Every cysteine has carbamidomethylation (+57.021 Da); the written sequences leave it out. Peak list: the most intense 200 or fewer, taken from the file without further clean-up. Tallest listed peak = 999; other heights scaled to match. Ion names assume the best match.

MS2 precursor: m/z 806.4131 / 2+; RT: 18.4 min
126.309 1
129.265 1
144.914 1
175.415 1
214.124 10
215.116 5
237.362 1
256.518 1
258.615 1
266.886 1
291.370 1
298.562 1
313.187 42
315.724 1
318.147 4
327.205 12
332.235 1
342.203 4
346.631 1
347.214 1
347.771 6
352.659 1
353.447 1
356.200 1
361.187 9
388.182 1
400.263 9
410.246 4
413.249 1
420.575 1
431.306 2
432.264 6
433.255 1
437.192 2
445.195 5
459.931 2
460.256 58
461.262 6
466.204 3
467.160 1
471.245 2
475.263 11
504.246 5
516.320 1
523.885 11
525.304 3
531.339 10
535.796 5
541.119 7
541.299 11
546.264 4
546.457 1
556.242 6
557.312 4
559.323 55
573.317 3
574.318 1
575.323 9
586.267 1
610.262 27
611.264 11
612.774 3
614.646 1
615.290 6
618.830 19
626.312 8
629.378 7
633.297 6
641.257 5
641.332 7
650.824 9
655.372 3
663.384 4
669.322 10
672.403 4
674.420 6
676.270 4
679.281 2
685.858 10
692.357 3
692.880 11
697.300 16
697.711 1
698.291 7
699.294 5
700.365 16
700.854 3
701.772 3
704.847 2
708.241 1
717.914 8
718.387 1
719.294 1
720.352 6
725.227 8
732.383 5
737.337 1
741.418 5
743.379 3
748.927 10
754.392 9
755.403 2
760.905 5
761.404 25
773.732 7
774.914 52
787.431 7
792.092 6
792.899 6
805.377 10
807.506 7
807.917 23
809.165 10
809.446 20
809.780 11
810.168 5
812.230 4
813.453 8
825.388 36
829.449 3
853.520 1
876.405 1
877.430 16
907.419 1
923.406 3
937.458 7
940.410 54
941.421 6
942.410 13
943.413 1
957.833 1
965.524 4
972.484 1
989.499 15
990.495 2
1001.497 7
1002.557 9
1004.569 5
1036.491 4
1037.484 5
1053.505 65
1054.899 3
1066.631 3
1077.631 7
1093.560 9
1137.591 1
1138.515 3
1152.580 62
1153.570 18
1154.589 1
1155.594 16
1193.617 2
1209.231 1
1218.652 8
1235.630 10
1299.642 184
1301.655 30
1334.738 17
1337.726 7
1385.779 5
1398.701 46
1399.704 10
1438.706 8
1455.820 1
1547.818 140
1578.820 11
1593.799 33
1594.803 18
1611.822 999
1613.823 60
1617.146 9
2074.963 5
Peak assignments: 215.116 [y2-NH3]; 313.187 [b3]; 388.182 [DKSG internal]; 432.264 [a4]; 460.256 [b4]; 461.262 [b4 isotope]; 466.204 [y4]; 546.264 [y6-CH4SO]; 559.323 [b5]; 610.262 [y6]; 611.264 [y6 isotope]; 633.297 [y7-CH4SO]; 655.372 [b6-NH3]; 672.403 [b6]; 679.281 [y7-H2O]; 697.300 [y7]; 787.431 [b7]; 825.388 [y8]; 923.406 [y9-NH3]; 940.410 [y9]; 941.421 [y9 isotope]; 989.499 [y10-CH4SO]; 990.495 [y10-CH4SO isotope]; 1002.557 [b9]; 1036.491 [y10-NH3]; 1053.505 [y10]; 1152.580 [y11]; 1299.642 [y12]; 1398.701 [y13]; 1399.704 [y13 isotope]; 1611.822 [precursor]
Top hit: NVVFVIDKSGSM(ox)SGR 99%
Chemical formula: C68H114N20O23S
Bond coverage: 9 of 14
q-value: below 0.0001
From protein: Inter-alpha-trypsin inhibitor heavy chain H4 (ITIH4, Q14624)
Position in protein: 274-288
Organism: Homo sapiens

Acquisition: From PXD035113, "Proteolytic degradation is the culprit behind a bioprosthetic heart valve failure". The biological source of the sample is Homo sapiens. Proteins were subjected to digestion with trypsin. These spectra were measured on maXis.